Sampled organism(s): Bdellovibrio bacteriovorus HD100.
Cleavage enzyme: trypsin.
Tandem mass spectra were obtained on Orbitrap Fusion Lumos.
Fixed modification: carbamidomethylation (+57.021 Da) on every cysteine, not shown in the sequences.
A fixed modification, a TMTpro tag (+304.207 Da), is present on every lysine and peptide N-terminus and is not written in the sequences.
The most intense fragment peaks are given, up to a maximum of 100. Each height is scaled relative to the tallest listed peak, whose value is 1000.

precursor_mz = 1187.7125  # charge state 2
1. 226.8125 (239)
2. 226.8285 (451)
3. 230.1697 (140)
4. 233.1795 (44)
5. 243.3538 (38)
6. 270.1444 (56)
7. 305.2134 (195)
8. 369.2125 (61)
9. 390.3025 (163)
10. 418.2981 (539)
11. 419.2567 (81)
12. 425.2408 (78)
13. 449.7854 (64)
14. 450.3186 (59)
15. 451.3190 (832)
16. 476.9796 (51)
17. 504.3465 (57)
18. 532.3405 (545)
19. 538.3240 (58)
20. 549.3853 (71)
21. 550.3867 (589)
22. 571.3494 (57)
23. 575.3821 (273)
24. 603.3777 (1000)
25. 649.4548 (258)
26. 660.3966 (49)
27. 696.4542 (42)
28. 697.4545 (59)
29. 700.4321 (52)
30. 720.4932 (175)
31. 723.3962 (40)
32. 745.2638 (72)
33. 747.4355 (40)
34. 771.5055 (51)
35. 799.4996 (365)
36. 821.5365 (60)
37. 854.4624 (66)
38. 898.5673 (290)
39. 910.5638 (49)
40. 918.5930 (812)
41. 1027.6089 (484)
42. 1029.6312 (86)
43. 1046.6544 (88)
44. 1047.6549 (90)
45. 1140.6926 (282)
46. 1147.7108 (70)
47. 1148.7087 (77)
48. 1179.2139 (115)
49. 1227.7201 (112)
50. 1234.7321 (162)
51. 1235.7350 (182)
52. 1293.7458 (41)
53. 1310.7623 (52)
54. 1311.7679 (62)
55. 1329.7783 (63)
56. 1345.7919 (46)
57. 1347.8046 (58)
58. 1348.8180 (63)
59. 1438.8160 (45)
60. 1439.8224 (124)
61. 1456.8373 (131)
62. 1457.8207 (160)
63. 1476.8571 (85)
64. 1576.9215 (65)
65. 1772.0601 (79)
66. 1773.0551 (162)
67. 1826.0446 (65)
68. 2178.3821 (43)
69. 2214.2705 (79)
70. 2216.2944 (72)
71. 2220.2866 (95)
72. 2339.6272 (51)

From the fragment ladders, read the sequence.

The precursor m/z of 1187.7125 at charge 2+ translates to a neutral mass of 2373.410 Da.

y series, reading in from the C-terminus, initial value water plus a proton (19.018):
y1 451.3190: +432.3012 = K(+304.21)
y2 550.3867: +99.0677 = V
y3 649.4548: +99.0681 = V
y4 720.4932: +71.0384 = A
y5 821.5365: +101.0433 = T
y6 918.5930: +97.0565 = P
y7 1046.6544: +128.0614 = Q
y9 1234.7321: +188.0777 = tentatively G + M, or S + T, order unknown
y10 1347.8046: +113.0725 = L/I
y11 1476.8571: +129.0525 = E
y 1772.0601: +295.2030 = an open gap
How far from the last y ion to MH+? 602.36 = an open gap

From a start of one proton (1.007), the b ions read from the N-terminal end:
b1 418.2981: +417.2908 = L/I with the terminal +304.21
b2 532.3405: +114.0424 = N
b3 603.3777: +71.0372 = A
b4 700.4321: +97.0544 = P
b5 799.4996: +99.0675 = V
b6 898.5673: +99.0677 = V
b7 1027.6089: +129.0416 = E
b8 1140.6926: +113.0837 = L/I
b9 1227.7201: +87.0275 = S
b11 1456.8373: +229.1172 = tentatively Q + T, order unknown

From b 1227.7201, y 1046.6544 and the neutral mass: 101.05 = T

The peptide matched here is INAPVVEISTQPTAVVK; its mass is calculated as 2373.413 Da. Telling L from I takes more than these masses.

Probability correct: 99%
Interpreted peaks:
- 270.1444: int. PTA
- 305.2134: tag ion
- 369.2125: int. PTAV
- 390.3025: a1
- 418.2981: b1
- 425.2408: int. PVVE
- 451.3190: y1
- 504.3465: a2
- 532.3405: b2
- 538.3240: int. PVVEI
- 550.3867: y2
- 575.3821: a3
- 603.3777: b3
- 649.4548: y3
- 700.4321: b4
- 720.4932: y4
- 771.5055: a5
- 799.4996: b5
- 821.5365: y5
- 898.5673: b6
- 918.5930: y6
- 1027.6089: b7
- 1029.6312: y7-NH3
- 1046.6544: y7
- 1047.6549: y7+i
- 1140.6926: b8
- 1227.7201: b9
- 1234.7321: y9
- 1235.7350: y9+i
- 1310.7623: b10-H2O
- 1311.7679: b10-H2O+i
- 1347.8046: y10
- 1348.8180: y10+i
- 1438.8160: b11-H2O
- 1456.8373: b11
- 1476.8571: y11
- 1772.0601: y14
- 1773.0551: y14+i
- 1826.0446: y15-NH3